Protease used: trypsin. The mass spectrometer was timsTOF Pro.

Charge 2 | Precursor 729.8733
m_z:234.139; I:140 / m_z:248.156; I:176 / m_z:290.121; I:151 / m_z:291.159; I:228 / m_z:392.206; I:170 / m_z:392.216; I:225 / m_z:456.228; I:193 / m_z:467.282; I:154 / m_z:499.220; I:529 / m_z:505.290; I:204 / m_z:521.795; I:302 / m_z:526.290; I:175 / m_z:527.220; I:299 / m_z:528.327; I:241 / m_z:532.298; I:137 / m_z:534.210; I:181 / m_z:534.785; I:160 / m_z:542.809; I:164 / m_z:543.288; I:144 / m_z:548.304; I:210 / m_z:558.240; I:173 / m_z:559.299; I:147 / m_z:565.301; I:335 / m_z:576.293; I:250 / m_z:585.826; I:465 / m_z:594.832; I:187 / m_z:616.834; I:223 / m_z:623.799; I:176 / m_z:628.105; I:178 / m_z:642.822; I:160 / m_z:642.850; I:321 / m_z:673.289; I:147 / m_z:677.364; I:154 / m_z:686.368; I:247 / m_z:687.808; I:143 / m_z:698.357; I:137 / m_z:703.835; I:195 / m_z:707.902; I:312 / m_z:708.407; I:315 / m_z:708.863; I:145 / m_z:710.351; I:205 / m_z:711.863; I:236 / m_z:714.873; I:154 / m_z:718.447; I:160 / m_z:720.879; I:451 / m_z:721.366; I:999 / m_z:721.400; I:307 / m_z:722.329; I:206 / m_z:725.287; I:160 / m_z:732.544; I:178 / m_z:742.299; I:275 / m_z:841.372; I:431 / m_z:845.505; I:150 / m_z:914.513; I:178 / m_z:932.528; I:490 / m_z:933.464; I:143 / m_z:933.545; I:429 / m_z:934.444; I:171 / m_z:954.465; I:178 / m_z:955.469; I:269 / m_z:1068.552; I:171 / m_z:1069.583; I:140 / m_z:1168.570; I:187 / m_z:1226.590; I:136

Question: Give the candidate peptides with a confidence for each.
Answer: SSNTHSQVLLTGSK (prob. 99%)

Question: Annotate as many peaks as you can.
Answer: 392.22 [y4] | 505.29 [y5] | 845.51 [y8] | 932.53 [y9] | 1069.58 [y10] | 585.83 [y11++] | 642.85 [y12++] | 686.37 [y13++] | 527.22 [b5] | 742.30 [b7] | 841.37 [b8] | 954.47 [b9] | 914.51 [y9-H2O] | 526.29 [y10-H2O++] | 677.36 [y13-H2O++] | 725.29 [b7-NH3] | 576.29 [b11-NH3++] | 720.88 [prec-H2O++] | 721.37 [prec-NH3++]

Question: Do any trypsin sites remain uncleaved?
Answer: Missed sites: 0.

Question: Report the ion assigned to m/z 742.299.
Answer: The ion b7 accounts for m/z 742.299: the first 7 residues (SSNTHSQ), charge 1+.